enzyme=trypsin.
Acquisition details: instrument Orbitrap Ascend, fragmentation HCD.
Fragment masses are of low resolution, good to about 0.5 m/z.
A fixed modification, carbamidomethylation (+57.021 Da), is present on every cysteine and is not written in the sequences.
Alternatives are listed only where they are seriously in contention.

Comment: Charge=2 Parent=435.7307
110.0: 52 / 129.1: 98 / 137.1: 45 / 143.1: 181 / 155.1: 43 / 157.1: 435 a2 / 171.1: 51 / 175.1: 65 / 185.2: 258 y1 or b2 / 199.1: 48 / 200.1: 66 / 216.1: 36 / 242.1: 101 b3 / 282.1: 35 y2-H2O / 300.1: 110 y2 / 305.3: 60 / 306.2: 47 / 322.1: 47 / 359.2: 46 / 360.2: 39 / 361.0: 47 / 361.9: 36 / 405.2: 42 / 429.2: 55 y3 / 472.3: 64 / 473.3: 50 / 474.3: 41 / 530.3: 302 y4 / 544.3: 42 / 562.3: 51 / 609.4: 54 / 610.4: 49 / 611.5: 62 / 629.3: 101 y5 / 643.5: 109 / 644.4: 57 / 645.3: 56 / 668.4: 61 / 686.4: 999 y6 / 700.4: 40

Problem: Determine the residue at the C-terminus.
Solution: R (arginine).

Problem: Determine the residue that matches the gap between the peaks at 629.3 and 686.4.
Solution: The interval measures 57.1 and matches glycine (G), residue mass 57.0.

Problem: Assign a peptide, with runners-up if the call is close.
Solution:
  ALGVTEDR(+10): firm, 99%

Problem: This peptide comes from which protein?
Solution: Mitochondrial proton/calcium exchanger protein (LETM1, O95202), residues 386 to 393.

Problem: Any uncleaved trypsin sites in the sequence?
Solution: None.

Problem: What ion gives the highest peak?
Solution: It is y6 at m/z 686.4: the last 6 residues (GVTEDR), charge 1+.

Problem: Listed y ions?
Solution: y2, y3, y4, y5 and y6.